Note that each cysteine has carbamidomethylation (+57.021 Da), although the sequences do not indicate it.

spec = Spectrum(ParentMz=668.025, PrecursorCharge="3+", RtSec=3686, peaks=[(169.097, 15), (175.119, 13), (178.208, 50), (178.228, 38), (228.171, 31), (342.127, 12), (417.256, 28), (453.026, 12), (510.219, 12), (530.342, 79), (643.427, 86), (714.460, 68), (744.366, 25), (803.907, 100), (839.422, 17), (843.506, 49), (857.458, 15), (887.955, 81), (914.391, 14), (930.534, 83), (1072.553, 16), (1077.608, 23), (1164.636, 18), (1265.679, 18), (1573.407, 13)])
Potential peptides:
#1 VKPAPDETSFSEALLK[+114.0429]R [99%]
Monoisotopic mass: 2001.0531 Da
Explained intensity: 80%
Bonds covered: 13 of 16
Organism: Homo sapiens
Neutral mass: 2001.053 Da
Residues whose order the peaks leave open: V1-K2, P5-E7
Interpreted peaks: 803.907 y13²⁺, 643.427 y4, 930.534 y7, 887.955 y15²⁺, 530.342 y3, 714.460 y5, 843.506 y6, 228.171 b2, 417.256 y2, 1077.608 y8, 1164.636 y9, 1265.679 y10, 839.422 y14²⁺, 169.097 int. PA, 175.119 y1, 510.219 int. PAPDE, 342.127 int. PDE

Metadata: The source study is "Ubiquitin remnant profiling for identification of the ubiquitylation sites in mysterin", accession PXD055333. The sample originates from Homo sapiens. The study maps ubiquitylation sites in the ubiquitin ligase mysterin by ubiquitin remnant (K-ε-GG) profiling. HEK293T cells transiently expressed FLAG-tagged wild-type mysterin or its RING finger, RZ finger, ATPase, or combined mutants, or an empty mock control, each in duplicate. The protease here was trypsin. The mass spectrometer used was Orbitrap Fusion Lumos, with HCD as the fragmentation method.